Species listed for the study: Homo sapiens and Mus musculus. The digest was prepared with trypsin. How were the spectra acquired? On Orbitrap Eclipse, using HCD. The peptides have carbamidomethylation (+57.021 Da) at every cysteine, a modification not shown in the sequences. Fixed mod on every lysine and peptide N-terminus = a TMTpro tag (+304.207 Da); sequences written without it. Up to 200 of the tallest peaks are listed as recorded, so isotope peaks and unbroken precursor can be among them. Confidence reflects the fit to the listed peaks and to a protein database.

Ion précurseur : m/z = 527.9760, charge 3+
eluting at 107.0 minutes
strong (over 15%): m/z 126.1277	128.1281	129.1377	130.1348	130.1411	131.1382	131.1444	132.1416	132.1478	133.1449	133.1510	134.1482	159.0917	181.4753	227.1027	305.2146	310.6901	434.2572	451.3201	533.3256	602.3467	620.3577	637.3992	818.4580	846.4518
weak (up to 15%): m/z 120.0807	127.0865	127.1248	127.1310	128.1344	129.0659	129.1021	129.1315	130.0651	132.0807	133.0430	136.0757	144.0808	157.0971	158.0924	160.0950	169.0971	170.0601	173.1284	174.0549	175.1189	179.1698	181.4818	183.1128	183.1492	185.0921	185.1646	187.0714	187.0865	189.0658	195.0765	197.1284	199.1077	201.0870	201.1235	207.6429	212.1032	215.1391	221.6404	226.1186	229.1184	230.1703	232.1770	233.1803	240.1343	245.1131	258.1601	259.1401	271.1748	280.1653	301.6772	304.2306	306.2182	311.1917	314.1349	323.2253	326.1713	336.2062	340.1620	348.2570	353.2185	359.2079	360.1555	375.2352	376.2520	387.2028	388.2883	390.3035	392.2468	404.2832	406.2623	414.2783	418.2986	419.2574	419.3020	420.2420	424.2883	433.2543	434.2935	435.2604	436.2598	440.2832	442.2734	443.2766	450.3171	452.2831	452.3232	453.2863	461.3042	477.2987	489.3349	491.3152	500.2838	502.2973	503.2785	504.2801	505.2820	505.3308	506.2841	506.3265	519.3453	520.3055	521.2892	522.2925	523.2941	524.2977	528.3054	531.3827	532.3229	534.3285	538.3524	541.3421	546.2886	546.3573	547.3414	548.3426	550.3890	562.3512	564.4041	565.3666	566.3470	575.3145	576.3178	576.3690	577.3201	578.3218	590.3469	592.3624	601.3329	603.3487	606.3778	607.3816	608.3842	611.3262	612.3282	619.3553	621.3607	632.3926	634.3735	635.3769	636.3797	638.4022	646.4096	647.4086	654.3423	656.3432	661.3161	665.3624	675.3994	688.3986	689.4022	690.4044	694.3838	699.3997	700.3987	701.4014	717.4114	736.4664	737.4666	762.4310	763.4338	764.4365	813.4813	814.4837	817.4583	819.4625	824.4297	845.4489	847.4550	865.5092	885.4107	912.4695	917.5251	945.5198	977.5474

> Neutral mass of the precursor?
Computed: 1580.906 Da. Method: (m/z − 1.00728) × 3.

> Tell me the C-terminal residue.
Lysine, K.

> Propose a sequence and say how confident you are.
1. EVSPEVWK (99%)

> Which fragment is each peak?
451.3201 -> y1 | 637.3992 -> y2 | 736.4664 -> y3 | 865.5092 -> y4 | 433.2543 -> y4^2 | 434.2572 -> b1 | 533.3256 -> b2 | 620.3577 -> b3 | 717.4114 -> b4 | 846.4518 -> b5 | 945.5198 -> b6 | 434.2935 -> y1-NH3 | 310.6901 -> y2-NH3^2 | 602.3467 -> b3-H2O | 699.3997 -> b4-H2O | 406.2623 -> a1 | 505.3308 -> a2 | 592.3624 -> a3 | 818.4580 -> a5 | 917.5251 -> a6 | 157.0971 -> internal SP-CO | 185.0921 -> internal SP | 199.1077 -> internal PE-CO | 201.1235 -> internal EV-CO | 227.1027 -> internal PE | 229.1184 -> internal EV | 314.1349 -> internal SPE | 326.1713 -> internal PEV | 159.0917 -> imm(W) | 305.2146 -> cleaved tag | 126.1277 -> reporter ion | 127.1248 -> reporter ion | 127.1310 -> reporter ion | 128.1281 -> reporter ion | 128.1344 -> reporter ion | 129.1315 -> reporter ion | 129.1377 -> reporter ion | 130.1348 -> reporter ion | 130.1411 -> reporter ion | 131.1382 -> reporter ion | 131.1444 -> reporter ion | 132.1416 -> reporter ion | 132.1478 -> reporter ion | 133.1449 -> reporter ion | 133.1510 -> reporter ion | 134.1482 -> reporter ion | 160.0950 -> imm(W) M+1 | 306.2182 -> cleaved tag M+1 | 311.1917 -> y2-NH3^2 M+1 | 435.2604 -> b1 M+1 | 436.2598 -> b1 M+2 | 452.3232 -> y1 M+1 | 534.3285 -> b2 M+1 | 603.3487 -> b3-H2O M+1 | 621.3607 -> b3 M+1 | 638.4022 -> y2 M+1 | 737.4666 -> y3 M+1 | 819.4625 -> a5 M+1 | 847.4550 -> b5 M+1

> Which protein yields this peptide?
Acylglycerol kinase, mitochondrial (AGK, Q53H12, Homo sapiens), residues 297 to 304; number of other genes with the same peptide: 1.

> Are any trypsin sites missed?
No missed sites.

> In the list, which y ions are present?
y1, y2, y3 and y4.